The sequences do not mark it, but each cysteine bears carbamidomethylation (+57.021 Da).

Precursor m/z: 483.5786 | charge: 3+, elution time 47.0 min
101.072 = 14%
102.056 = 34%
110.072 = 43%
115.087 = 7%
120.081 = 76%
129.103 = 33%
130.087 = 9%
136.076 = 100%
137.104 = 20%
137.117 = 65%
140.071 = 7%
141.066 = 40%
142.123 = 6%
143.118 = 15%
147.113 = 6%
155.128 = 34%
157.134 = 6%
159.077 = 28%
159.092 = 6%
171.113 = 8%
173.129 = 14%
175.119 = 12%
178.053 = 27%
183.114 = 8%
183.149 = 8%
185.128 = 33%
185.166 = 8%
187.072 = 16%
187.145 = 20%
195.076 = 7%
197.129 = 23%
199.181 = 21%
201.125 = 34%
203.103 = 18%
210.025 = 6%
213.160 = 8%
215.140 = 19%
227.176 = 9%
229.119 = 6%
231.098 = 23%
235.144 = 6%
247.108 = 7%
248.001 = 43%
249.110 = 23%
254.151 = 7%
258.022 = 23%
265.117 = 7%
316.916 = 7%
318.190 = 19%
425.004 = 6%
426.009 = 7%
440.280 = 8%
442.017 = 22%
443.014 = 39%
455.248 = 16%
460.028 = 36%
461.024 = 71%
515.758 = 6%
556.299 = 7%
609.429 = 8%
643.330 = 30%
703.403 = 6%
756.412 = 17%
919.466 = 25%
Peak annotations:
m/z 155.128: y1 +K(+8)
m/z 318.190: y2 +Y
m/z 455.248: y3 +H
m/z 556.299: y4 +T
m/z 643.330: y5 +S
m/z 756.412: y6 +L
m/z 919.466: y7 +Y
m/z 187.072: b2 +AD
m/z 137.117: y1-H2O
m/z 515.758: y8-H2O^2
m/z 159.077: a2
m/z 102.056: imm(E)
m/z 110.072: imm(H)
m/z 136.076: imm(Y)
Hits:
1. ADLTEYLSTHYK(+8) (confident)
Modified residues: a heavy SILAC label on K12 | Molecular formula: C59[13C]6H97N13[15N]2O22 | Calculated monoisotopic mass: 1447.7075 Da | Bonds covered: 8 of 11 | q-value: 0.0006 | Observed mass: 1447.714 Da | Order taken from the database: A1-D2, L3-E5

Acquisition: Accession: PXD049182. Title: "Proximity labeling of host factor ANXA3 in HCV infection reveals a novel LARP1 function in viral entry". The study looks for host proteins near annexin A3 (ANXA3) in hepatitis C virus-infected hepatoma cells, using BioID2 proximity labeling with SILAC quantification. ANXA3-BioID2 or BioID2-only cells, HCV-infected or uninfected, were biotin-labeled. The sample: organism: Homo sapiens; hepatitis C virus; strain: Huh7.5; material: cell lysate streptavidin pull-down; extract: biotinylated proteins, streptavidin enrichment, in-gel trypsin digest. Proteins were subjected to digestion with trypsin. Tandem mass spectra were obtained on Q Exactive by means of HCD fragmentation.